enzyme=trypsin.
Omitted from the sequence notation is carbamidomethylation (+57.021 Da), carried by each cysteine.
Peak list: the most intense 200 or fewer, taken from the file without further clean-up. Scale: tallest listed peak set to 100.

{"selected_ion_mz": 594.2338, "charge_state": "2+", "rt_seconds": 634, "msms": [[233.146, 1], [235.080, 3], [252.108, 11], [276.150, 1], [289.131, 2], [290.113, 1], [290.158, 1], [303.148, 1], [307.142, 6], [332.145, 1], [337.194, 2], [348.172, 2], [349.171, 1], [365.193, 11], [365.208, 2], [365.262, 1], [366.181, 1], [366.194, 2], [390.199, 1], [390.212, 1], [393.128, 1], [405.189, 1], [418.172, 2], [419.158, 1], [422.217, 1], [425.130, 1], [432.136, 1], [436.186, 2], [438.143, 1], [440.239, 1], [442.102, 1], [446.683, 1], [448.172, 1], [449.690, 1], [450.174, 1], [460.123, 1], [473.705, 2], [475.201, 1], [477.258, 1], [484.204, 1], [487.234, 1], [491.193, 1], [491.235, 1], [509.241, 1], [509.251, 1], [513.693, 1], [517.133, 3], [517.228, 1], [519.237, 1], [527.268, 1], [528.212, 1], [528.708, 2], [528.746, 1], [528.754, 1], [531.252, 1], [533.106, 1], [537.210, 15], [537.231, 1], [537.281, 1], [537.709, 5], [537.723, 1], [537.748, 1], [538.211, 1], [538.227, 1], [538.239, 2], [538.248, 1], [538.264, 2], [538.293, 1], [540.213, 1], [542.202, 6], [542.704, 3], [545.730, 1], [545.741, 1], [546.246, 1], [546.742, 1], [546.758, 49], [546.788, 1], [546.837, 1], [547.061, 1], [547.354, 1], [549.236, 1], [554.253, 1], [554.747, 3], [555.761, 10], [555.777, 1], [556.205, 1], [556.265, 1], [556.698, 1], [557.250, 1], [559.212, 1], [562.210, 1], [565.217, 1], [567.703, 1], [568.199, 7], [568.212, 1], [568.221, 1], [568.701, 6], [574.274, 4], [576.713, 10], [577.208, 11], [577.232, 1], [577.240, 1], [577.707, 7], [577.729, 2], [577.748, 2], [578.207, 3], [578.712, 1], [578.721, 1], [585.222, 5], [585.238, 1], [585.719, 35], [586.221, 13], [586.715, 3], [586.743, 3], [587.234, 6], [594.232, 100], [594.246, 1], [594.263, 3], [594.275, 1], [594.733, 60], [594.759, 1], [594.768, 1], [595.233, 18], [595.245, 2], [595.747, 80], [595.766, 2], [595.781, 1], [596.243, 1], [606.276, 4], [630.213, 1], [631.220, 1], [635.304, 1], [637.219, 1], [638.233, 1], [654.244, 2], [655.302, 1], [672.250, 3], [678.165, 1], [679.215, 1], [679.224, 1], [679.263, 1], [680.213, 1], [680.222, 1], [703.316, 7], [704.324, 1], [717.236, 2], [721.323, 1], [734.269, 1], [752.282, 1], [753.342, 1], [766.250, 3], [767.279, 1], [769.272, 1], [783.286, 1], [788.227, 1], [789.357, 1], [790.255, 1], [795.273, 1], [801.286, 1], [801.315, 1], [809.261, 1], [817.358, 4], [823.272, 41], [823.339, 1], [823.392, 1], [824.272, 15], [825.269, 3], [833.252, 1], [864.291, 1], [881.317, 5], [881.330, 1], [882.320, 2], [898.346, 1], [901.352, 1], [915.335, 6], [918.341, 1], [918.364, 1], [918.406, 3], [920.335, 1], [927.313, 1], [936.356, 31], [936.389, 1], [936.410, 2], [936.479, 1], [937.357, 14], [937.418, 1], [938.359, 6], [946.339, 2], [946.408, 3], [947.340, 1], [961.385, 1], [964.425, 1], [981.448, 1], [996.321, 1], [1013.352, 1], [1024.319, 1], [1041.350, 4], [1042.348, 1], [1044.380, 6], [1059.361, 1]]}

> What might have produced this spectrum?
NHLGSY(ph)ECK
Certainty: 99%

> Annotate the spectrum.
307.142: y2, 436.186: y3, 679.215: y4, 766.250: y5, 823.272: y6, 936.356: y7, 537.210: y8++, 252.108: b2, 365.193: b3, 422.217: b4, 509.241: b5, 752.282: b6, 881.317: b7, 1041.350: b8, 289.131: y2-H2O, 290.113: y2-NH3, 418.172: y3-H2O, 419.158: y3-NH3, 918.341: y7-H2O, 528.212: y8-H2O++, 235.080: b2-NH3, 348.172: b3-NH3, 405.189: b4-NH3, 491.235: b5-H2O, 734.269: b6-H2O, 864.291: b7-NH3, 1024.319: b8-NH3, 337.194: a3, 1013.352: a8, 585.222: p-H2O++, 585.719: p-NH3++, 594.232: p++, 517.133: int GSY(ph)E, 537.709: y8++ M+1, 538.211: y8++ M+2, 586.221: p-NH3++ M+1, 680.213: y4 M+1, 824.272: y6 M+1, 825.269: y6 M+2, 882.320: b7 M+1, 1042.348: b8 M+1

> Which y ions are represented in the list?
y2, y3, y4, y5, y6, y7 and y8.